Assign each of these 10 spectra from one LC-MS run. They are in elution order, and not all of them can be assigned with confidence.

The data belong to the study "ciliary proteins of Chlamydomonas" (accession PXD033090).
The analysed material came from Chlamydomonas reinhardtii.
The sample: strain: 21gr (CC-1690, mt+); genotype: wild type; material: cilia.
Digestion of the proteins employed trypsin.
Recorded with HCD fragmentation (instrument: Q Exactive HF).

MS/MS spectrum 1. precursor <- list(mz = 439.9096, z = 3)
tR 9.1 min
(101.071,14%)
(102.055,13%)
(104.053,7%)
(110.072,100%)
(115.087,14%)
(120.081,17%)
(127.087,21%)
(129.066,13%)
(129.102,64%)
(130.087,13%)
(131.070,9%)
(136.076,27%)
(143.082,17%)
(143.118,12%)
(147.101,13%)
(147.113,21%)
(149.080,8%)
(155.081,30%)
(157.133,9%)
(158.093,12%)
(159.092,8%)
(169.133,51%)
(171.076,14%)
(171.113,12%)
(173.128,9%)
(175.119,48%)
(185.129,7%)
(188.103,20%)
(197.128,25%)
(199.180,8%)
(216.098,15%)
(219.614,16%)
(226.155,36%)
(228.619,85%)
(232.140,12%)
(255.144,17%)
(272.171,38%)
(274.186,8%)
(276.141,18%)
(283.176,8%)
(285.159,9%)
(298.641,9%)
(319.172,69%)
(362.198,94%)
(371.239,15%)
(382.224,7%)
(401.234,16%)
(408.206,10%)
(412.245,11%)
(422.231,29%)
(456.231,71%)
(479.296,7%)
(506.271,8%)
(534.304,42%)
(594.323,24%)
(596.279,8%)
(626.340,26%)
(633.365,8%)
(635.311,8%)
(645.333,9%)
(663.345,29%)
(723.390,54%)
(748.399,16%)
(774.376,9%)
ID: DGPKPVPGIHSGR selected as M+1
How sure: 0.99
Elemental formula: C57H93N19O17; Share of listed intensity explained: 58%; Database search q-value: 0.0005; Organism: Chlamydomonas reinhardtii; Stretches of unproven order: P3-V6
Ion assignments: 110.07 [imm H] | 127.09 [internal GP-CO] | 143.12 [internal GI-CO] | 155.08 [internal GP] | 158.09 [y1-NH3] | 169.13 [internal PV-CO] | 171.11 [internal GI] | 175.12 [y1] | 197.13 [internal PV] | 219.61 [y4-H2O 2+] | 226.16 [internal PK] | 228.62 [y4 2+] | 232.14 [y2] | 283.18 [internal GPK] | 285.16 [y5 2+] | 319.17 [y3] | 362.20 [y7 2+] | 382.22 [y11 3+] | 401.23 [y12 3+] | 456.23 [y4] | 594.32 [b6] | 626.34 [y6] | 723.39 [y7] | 748.40 [b8]

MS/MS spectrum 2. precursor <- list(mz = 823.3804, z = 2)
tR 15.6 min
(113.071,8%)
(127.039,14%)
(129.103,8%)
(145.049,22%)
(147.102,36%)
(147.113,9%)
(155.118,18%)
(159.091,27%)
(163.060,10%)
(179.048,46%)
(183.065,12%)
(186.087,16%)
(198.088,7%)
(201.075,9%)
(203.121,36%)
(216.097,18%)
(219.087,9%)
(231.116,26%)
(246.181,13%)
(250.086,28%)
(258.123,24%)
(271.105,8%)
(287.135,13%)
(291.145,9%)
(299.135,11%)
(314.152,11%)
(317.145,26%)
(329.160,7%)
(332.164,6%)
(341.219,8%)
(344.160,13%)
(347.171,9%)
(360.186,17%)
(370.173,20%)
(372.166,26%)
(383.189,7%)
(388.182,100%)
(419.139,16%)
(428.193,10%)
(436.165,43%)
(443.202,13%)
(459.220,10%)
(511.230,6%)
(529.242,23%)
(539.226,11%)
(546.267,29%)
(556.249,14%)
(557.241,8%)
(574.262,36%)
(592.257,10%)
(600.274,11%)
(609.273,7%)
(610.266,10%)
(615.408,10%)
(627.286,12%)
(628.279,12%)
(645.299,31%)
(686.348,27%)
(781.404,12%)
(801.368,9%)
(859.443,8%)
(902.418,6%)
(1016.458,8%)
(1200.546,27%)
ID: VMTNPSNTN[Deamidated]GPNGDVK
How sure: 0.98
Elemental formula: C66H108N20O27S; Share of listed intensity explained: 20%; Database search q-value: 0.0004; Organism: Chlamydomonas reinhardtii; Stretches of unproven order: V1-M2, P5-S6, G10-D14
Ion assignments: 129.10 [y1-H2O] | 147.11 [y1] | 203.12 [a2] | 231.12 [b2] | 246.18 [y2] | 314.15 [b3-H2O] | 332.16 [b3] | 428.19 [b4-H2O] | 443.20 [y9-NH3 2+] | 592.26 [y12-NH3 2+] | 686.35 [y7] | 801.37 [y8] | 902.42 [y9] | 1016.46 [y10] | 1200.55 [y12]

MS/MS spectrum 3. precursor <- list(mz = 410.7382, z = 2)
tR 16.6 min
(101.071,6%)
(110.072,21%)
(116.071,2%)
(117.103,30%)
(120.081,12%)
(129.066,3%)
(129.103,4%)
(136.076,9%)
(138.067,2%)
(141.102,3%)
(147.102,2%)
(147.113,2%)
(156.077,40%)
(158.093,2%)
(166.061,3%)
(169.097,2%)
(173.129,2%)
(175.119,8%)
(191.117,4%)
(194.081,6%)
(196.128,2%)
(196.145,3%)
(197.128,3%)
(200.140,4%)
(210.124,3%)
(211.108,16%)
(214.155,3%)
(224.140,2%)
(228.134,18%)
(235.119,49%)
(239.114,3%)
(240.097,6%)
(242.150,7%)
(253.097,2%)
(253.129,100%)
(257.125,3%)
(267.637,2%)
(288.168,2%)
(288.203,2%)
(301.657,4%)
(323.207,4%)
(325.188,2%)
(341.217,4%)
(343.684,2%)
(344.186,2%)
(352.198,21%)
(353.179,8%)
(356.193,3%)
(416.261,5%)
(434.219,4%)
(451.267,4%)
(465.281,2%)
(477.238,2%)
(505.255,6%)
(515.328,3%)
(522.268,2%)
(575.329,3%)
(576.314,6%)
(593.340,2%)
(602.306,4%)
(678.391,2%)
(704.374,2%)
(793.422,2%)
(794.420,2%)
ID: HTLLLSH
How sure: 0.35
Other possibilities: NIAAYLR, 0.05
More than one sequence is compatible with the scan.
Ion assignments (first sequence): 110.07 [imm H] | 138.07 [y1-H2O] | 156.08 [y1] | 224.14 [b4-H2O 2+] | 239.11 [b2] | 352.20 [b3] | 356.19 [y3] | 451.27 [y4-H2O] | 465.28 [b4]

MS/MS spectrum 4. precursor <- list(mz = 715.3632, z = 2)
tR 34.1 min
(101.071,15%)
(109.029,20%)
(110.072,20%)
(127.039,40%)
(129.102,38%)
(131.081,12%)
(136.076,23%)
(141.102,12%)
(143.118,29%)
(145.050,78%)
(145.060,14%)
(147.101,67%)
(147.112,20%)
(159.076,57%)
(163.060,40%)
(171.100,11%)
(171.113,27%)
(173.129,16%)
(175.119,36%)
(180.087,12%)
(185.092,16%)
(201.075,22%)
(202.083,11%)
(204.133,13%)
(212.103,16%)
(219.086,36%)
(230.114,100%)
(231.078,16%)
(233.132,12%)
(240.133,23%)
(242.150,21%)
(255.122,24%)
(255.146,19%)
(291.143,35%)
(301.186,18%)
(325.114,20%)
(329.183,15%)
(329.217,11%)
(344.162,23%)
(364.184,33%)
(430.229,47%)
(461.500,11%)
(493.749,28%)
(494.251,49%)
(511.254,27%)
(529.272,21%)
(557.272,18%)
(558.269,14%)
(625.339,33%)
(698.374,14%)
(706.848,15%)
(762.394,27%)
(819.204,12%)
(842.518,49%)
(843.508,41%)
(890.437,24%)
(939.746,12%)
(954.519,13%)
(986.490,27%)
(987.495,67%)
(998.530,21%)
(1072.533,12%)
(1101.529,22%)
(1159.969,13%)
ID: SAAVNPPAAGYPEGK selected as M+1
How sure: 0.98
Elemental formula: C63H97N17O21; Share of listed intensity explained: 35%; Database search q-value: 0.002; Organism: Chlamydomonas reinhardtii; Stretches of unproven order: S1-A2, P6-Y11, P12-E13
Ion assignments: 129.10 [y1-H2O] | 131.08 [a2] | 136.08 [imm Y] | 147.11 [y1] | 159.08 [b2] | 204.13 [y2] | 212.10 [b3-H2O] | 230.11 [b3] | 240.13 [internal PAA] | 242.15 [internal AAV] | 301.19 [a4] | 329.18 [b4] | 430.23 [y4] | 493.75 [y10 2+] | 494.25 [y10 2+ iso1] | 557.27 [internal PPAAGY] | 986.49 [y10] | 987.50 [y10 iso1]

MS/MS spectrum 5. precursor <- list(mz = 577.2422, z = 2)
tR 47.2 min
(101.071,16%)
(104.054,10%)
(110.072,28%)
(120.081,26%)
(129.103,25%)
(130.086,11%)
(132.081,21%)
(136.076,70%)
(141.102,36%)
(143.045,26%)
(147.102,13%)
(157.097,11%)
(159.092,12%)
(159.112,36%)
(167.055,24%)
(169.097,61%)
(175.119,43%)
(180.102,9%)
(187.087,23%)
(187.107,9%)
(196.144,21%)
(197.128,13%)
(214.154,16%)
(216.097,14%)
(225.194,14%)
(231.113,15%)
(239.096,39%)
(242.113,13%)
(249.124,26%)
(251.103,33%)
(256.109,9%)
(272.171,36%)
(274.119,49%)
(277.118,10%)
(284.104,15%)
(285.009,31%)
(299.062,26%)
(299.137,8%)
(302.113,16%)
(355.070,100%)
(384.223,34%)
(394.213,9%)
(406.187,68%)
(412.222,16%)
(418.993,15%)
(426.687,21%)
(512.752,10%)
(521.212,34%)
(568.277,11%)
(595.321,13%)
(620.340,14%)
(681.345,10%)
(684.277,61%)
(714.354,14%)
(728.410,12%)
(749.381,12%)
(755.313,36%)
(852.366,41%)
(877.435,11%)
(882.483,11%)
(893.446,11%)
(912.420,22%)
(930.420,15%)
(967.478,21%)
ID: DWPAYN[Deamidated]AC[Carbamidomethyl]R
How sure: 0.99
Elemental formula: C50H68N14O16S; Share of listed intensity explained: 30%; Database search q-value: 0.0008; Organism: Chlamydomonas reinhardtii; Stretches of unproven order: D1-W2, A7-C8
Ion assignments: 136.08 [imm Y] | 159.09 [imm W] | 175.12 [y1] | 274.12 [a2] | 284.10 [b2-H2O] | 302.11 [b2] | 406.19 [y3] | 426.69 [y7 2+] | 521.21 [y4] | 684.28 [y5] | 755.31 [y6] | 852.37 [y7]

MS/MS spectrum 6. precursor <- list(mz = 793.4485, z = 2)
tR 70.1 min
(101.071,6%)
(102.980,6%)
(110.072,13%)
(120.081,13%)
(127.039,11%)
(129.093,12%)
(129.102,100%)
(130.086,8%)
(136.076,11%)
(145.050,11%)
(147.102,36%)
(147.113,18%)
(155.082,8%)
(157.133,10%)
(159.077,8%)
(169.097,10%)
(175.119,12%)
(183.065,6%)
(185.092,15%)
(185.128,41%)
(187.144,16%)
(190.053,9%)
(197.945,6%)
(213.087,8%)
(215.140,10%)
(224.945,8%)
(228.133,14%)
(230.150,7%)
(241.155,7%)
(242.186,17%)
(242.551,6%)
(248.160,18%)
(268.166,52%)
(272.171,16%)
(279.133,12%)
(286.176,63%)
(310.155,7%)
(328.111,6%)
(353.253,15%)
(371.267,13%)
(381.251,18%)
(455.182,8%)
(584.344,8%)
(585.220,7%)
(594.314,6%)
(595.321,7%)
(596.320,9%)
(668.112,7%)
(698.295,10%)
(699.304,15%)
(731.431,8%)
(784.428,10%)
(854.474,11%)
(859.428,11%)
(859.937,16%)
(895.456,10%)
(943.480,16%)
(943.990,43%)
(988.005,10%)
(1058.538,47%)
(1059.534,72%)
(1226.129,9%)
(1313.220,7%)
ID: IATLKPDDQELLTK selected as M+1
How sure: 0.90
Elemental formula: C70H121N17O24; Share of listed intensity explained: 52%; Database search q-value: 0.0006; Organism: Chlamydomonas reinhardtii; Stretches of unproven order: I1-A2, L4-K5, P6-D8, Q9-L12
Ion assignments: 101.07 [imm Q] | 129.10 [y1-H2O] | 130.09 [y1-NH3] | 147.11 [y1] | 157.13 [a2] | 185.13 [b2] | 230.15 [y2-H2O] | 248.16 [y2] | 268.17 [b3-H2O] | 286.18 [b3] | 328.11 [internal PDD] | 381.25 [b4-H2O] | 585.22 [internal PDDQE] | 698.30 [internal PDDQEL] | 699.30 [internal PDDQEL iso1] | 731.43 [y6] | 784.43 [precursor-NH3 2+] | 943.48 [y8-H2O] | 1058.54 [y9] | 1059.53 [y9 iso1]

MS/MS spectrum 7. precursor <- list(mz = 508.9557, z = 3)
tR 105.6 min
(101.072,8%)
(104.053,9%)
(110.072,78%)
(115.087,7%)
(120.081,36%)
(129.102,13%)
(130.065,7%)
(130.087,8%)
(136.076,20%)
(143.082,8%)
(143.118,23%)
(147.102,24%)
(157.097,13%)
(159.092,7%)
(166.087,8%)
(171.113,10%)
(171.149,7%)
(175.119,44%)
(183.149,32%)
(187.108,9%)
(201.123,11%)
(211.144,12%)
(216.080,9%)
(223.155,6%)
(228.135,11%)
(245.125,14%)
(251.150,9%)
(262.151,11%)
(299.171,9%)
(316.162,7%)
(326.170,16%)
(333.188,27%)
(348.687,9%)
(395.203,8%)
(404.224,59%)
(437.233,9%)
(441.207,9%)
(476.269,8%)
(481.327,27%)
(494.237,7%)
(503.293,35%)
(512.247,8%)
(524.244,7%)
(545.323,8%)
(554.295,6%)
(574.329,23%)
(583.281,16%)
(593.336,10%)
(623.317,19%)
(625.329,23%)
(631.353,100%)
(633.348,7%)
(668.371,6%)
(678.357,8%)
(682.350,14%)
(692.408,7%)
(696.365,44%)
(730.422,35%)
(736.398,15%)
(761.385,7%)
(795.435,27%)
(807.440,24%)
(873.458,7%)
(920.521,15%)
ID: LPAGSGAAAVVGAVAASR
How sure: 0.99
Elemental formula: C65H113N21O21; Share of listed intensity explained: 55%; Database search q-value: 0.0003; Organism: Chlamydomonas reinhardtii; Stretches of unproven order: L1-P2, A3-A7
Ion assignments: 115.09 [internal AA-CO] | 129.10 [internal VG-CO] | 143.08 [internal AA] | 143.12 [internal AV-CO] | 157.10 [internal VG] | 171.11 [internal AV] | 175.12 [y1] | 183.15 [a2] | 211.14 [b2] | 228.14 [internal VGA] | 245.13 [y2-NH3] | 262.15 [y2] | 299.17 [internal GAVA] | 316.16 [y3-NH3] | 333.19 [y3] | 404.22 [y4] | 441.21 [internal PAGSGA] | 503.29 [y5] | 554.30 [b7] | 574.33 [y6] | 625.33 [b8] | 631.35 [y7] | 668.37 [a9] | 678.36 [b9-H2O] | 696.37 [b9] | 730.42 [y8] | 795.44 [b10]

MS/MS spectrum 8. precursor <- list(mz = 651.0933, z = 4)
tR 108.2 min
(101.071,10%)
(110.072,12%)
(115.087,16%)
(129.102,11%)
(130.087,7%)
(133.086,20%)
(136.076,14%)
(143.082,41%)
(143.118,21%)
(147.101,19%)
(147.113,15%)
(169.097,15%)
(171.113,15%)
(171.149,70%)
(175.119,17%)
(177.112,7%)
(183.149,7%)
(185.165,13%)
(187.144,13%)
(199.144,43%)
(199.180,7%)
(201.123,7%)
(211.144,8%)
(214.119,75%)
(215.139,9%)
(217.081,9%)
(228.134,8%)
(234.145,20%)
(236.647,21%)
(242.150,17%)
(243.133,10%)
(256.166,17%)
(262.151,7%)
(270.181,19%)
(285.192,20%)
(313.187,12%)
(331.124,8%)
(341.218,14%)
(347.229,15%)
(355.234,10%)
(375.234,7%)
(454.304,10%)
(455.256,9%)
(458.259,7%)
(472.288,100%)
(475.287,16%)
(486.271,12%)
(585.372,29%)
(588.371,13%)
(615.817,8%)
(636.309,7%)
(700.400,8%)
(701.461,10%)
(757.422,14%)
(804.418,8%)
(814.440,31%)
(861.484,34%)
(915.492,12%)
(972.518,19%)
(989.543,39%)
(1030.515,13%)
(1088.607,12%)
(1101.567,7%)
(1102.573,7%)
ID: VVAALLEAGHQPNQAADTGGDIPLSR selected as M+1
How sure: 0.98
Elemental formula: C111H182N34O38; Share of listed intensity explained: 45%; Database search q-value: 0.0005; Organism: Chlamydomonas reinhardtii; Stretches of unproven order: L6-A16
Ion assignments: 101.07 [imm Q] | 110.07 [imm H] | 171.15 [a2] | 175.12 [y1] | 199.14 [b2] | 228.13 [y4-NH3 2+] | 236.65 [y4 2+] | 242.15 [internal VAA] | 256.17 [internal AAL] | 262.15 [y2] | 270.18 [b3] | 331.12 [internal DTGG] | 341.22 [b4] | 355.23 [internal VAAL] | 375.23 [y3] | 454.30 [b5] | 455.26 [y4-NH3] | 472.29 [y4] | 585.37 [y5] | 700.40 [y6] | 757.42 [y7] | 814.44 [y8] | 915.49 [y9] | 1030.52 [y10]

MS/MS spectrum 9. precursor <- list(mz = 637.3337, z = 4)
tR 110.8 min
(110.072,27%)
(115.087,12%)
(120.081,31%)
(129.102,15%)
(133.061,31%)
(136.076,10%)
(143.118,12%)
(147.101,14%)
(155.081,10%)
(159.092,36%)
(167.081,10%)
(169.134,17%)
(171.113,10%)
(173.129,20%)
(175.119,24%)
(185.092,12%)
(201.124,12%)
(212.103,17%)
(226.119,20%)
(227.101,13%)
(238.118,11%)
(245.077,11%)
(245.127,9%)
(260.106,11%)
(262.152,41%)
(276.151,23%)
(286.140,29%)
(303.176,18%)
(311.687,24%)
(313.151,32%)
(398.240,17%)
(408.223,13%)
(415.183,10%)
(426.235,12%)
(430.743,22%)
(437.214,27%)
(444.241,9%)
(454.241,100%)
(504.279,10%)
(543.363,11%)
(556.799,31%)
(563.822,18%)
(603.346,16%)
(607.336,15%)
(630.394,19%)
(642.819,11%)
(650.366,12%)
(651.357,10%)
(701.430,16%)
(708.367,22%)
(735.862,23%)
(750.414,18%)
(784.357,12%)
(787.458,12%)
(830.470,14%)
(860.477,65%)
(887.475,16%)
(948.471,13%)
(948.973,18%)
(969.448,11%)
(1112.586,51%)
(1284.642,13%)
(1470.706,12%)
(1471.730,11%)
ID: NKPNPVPSAGIWGDPQHFVLESR selected as M+1
How sure: 0.99
Elemental formula: C115H173N33O33; Share of listed intensity explained: 57%; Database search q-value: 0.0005; Organism: Chlamydomonas reinhardtii; Stretches of unproven order: N1-N4, P7-I11, G13-D14, P15-Q16, L20-E21
Ion assignments: 110.07 [imm H] | 120.08 [imm F] | 143.12 [internal GI-CO] | 159.09 [imm W] | 167.08 [internal PS-H2O] | 171.11 [internal GI] | 175.12 [y1] | 185.09 [internal PS] | 212.10 [internal PN] | 226.12 [b2-NH3] | 245.13 [y2-NH3] | 262.15 [y2] | 276.15 [b5 2+] | 313.15 [internal PSAG] | 408.22 [internal PNPV] | 426.24 [internal PSAGI] | 437.21 [b4-NH3] | 444.24 [y7 2+] | 454.24 [b4] | 504.28 [y4] | 556.80 [y9 2+] | 603.35 [y5] | 642.82 [y11 2+] | 650.37 [b6] | 735.86 [y12 2+] | 750.41 [y6] | 887.48 [y7] | 948.47 [y17 2+] | 948.97 [y17 2+ iso1] | 1112.59 [y9] | 1284.64 [y11] | 1470.71 [y12]

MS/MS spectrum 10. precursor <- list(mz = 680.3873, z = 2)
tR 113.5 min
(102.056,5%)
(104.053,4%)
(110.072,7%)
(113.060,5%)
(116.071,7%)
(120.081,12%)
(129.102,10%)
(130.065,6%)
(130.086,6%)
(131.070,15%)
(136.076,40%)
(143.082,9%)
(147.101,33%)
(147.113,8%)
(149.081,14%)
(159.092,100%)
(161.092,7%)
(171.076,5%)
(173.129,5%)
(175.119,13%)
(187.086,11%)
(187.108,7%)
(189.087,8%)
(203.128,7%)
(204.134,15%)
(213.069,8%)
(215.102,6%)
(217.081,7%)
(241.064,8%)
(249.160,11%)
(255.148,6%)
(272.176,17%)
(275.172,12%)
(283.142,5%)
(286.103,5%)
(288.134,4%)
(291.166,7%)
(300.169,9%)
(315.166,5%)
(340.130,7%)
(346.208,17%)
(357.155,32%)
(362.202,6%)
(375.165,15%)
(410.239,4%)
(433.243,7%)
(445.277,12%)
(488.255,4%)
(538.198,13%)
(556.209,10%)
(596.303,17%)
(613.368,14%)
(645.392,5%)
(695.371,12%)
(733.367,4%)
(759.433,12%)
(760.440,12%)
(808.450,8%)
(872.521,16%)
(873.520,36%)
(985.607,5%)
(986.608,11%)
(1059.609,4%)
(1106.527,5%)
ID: STWLLNTVVAAGK
How sure: 0.99
Elemental formula: C62H102N16O18; Share of listed intensity explained: 40%; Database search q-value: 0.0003; Stretches of unproven order: S1-T2, T7-V8
Ion assignments: 129.10 [y1-H2O] | 130.09 [y1-NH3] | 147.11 [y1] | 159.09 [imm W] | 161.09 [a2] | 171.08 [b2-H2O] | 187.11 [y2-NH3] | 189.09 [b2] | 204.13 [y2] | 275.17 [y3] | 315.17 [internal NTV] | 346.21 [y4] | 357.16 [b3-H2O] | 375.17 [b3] | 445.28 [y5] | 488.26 [b4] | 645.39 [y7] | 759.43 [y8] | 872.52 [y9] | 985.61 [y10]